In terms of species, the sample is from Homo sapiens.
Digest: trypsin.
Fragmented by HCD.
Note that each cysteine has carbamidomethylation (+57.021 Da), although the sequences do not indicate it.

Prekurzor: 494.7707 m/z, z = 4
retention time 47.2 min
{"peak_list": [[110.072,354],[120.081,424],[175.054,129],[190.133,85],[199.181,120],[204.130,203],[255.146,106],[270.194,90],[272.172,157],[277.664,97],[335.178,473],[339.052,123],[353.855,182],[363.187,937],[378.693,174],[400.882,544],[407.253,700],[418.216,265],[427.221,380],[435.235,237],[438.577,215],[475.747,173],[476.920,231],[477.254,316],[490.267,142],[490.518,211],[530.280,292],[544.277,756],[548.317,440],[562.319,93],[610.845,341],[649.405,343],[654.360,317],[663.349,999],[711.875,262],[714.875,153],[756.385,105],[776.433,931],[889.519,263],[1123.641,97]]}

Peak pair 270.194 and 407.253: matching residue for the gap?
A residue mass of 137.059, that of histidine (H), matches the observed gap of 137.059.

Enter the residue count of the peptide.
16 amino acid residues.

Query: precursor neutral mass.
Evaluating 4 × (m/z − 1.00728) gives 1975.054 Da.

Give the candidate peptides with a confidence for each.
RLHFDSPPHLLDIYPR - 0.99

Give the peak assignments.
* 110.072 = imm(H)
* 120.081 = imm(F)
* 204.130 = b3 2+
* 255.146 = y2-NH3
* 270.194 = b2
* 272.172 = y2
* 277.664 = b4 2+
* 335.178 = b5 2+
* 363.187 = b9 3+
* 378.693 = b6 2+
* 400.882 = b10 3+
* 407.253 = b3
* 427.221 = b7 2+
* 435.235 = y3
* 438.577 = b11 3+
* 475.747 = b8 2+
* 476.920 = b12 3+
* 477.254 = b12 3+ 13C
* 490.267 = prec-H2O 4+
* 490.518 = prec-NH3 4+
* 544.277 = b9 2+
* 548.317 = y4
* 562.319 = y9 2+
* 610.845 = y10 2+
* 654.360 = y11 2+
* 663.349 = y5
* 711.875 = y12 2+
* 714.875 = b12 2+
* 756.385 = b6
* 776.433 = y6
* 889.519 = y7

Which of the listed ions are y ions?
y2, y3, y4, y5, y6, y7, y9, y10, y11 and y12.

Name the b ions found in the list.
b2, b3, b4, b5, b6, b7, b8, b9, b10, b11 and b12.

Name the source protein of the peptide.
POC1 centriolar protein homolog B (POC1B, Q8TC44), residues 316 to 331.